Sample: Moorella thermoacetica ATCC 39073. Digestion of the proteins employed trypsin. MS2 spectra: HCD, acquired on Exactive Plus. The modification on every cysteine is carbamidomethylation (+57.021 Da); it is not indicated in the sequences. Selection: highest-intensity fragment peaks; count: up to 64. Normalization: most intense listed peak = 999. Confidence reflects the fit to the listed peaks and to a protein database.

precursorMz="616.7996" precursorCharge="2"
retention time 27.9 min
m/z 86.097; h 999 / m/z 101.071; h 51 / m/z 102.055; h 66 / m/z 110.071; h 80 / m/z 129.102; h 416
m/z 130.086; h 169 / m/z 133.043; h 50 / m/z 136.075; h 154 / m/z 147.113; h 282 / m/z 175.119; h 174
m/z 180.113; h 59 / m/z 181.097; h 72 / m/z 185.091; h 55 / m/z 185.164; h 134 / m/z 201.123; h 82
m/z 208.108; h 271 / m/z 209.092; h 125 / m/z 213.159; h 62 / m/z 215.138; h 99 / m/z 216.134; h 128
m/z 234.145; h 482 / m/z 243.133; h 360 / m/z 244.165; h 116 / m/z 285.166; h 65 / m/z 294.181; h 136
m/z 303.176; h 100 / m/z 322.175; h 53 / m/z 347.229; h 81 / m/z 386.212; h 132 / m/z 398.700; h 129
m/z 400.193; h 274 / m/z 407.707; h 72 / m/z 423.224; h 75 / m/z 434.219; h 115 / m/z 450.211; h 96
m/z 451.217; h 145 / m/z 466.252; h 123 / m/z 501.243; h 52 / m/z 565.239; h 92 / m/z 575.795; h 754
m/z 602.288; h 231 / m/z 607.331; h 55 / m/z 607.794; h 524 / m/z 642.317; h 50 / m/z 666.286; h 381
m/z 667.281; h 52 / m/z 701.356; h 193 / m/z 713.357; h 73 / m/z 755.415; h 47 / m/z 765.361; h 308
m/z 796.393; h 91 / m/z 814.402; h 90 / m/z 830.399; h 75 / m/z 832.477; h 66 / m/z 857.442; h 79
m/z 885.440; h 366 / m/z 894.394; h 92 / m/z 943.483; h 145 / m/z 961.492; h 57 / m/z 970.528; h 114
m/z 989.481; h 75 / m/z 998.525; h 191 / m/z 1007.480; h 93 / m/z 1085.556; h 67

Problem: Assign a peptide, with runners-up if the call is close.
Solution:
- QPLEVTDM(ox)AGR | firm

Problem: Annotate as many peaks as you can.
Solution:
175.119 → y1 +R
303.176 → y3 +AG
450.211 → y4 +M(ox)
565.239 → y5 +D
666.286 → y6 +T
765.361 → y7 +V
894.394 → y8 +E
1007.480 → y9 +L
285.166 → y3-H2O
386.212 → y4-CH4SO
501.243 → y5-CH4SO
602.288 → y6-CH4SO
701.356 → y7-CH4SO
830.399 → y8-CH4SO
943.483 → y9-CH4SO
208.108 → b2-H2O
209.092 → b2-NH3
322.175 → b3-NH3
451.217 → b4-NH3
101.071 → a1
607.794 → p-H2O²⁺
86.097 → immonium L/I
102.055 → immonium E

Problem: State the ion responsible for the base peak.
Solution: The signal at m/z 86.097 corresponds to immonium L/I, namely the immonium ion of leucine or isoleucine.

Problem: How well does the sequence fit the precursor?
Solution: m/z (calc) = 616.8006; error = -1.7 ppm.

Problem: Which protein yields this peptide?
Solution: Small ribosomal subunit protein uS9 (rpsI, Q2RFT3), residues 50 to 60 (not unique: other genes encoding it, 1).